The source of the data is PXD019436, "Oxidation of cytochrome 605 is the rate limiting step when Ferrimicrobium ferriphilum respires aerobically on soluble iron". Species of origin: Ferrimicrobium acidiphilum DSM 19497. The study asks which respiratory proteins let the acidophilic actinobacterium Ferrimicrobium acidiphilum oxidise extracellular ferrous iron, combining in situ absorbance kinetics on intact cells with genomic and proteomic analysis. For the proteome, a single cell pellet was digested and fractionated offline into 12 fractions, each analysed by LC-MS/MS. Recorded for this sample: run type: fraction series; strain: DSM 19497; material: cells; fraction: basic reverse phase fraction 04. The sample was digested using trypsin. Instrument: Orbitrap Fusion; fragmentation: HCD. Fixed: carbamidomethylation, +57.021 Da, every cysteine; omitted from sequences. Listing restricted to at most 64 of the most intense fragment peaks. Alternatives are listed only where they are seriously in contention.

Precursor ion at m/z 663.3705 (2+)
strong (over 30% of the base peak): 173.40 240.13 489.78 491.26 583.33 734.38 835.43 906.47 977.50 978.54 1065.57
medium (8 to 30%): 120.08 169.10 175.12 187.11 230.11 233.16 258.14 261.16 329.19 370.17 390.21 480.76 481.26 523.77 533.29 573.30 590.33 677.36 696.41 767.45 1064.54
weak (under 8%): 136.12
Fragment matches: 175.12 y1, 583.33 y5, 696.41 y6, 767.45 y7, 978.54 y9, 489.78 y9²⁺, 1065.57 y10, 533.29 y10²⁺, 261.16 b2, 481.26 y9-NH3²⁺, 233.16 a2, 370.17 int. SPNA, 120.08 imm F
Proposed peptide: FLSPNALSALHR - 0.99
Theoretical neutral mass: 1324.7252 Da; Precursor error: +1.0 ppm; Explained intensity: 33%; Source protein: histidine kinase (pdtaS, A0A0D8FSW1); Location: 186-197; Organism: Ferrimicrobium acidiphilum; Residues whose order the peaks leave open: F1-L2, P4-N5, S8-H11